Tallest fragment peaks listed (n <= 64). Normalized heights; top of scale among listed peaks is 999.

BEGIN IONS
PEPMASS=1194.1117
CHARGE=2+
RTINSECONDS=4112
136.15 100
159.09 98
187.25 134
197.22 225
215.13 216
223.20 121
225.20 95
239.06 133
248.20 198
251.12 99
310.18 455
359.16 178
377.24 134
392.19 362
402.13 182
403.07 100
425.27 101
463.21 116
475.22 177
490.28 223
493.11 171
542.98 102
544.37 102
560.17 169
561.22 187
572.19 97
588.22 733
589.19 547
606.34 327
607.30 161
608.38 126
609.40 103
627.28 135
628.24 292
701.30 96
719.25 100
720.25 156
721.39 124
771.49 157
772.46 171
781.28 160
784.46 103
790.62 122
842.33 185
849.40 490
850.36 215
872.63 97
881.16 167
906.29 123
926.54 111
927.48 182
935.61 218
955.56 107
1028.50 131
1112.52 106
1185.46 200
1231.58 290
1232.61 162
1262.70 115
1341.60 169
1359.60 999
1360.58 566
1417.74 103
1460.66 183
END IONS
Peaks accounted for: 136.15 -> immonium Y | 187.25 -> a2 | 197.22 -> b2-H2O | 215.13 -> b2 | 248.20 -> y2 | 310.18 -> b3-H2O | 359.16 -> y3-H2O | 377.24 -> y3 | 463.21 -> a4 | 490.28 -> y4 | 588.22 -> b5-H2O | 606.34 -> b5 | 607.30 -> b5 13C | 627.28 -> y5 | 701.30 -> b6-H2O | 719.25 -> b6 | 772.46 -> b7-H2O | 881.16 -> b17^2 | 927.48 -> b8 | 1028.50 -> b9 | 1262.70 -> y12 | 1359.60 -> y13 | 1360.58 -> y13 13C | 1460.66 -> y14
Call: LTLYDIAHTPGVAADLSHIETK and a sodium ion in place of a proton (+21.982 Da), position not fixed by the fragments
Certainty: probable, 90%
Protein's organism: Homo sapiens

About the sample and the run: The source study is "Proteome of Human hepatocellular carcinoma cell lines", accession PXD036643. Organism of origin: Homo sapiens. Experimental condition: run type: fraction series; strain: HCCLM3; material: cultured cells; health: hepatocellular carcinoma; medium: DMEM with 10% fetal bovine serum; extract: whole-cell lysate tryptic peptides, high-pH reversed-phase fractionated; fraction: 6. The proteins had been digested by trypsin. Which instrument and fragmentation? Q Exactive HF and HCD. Fragment tolerance: 0.5 m/z.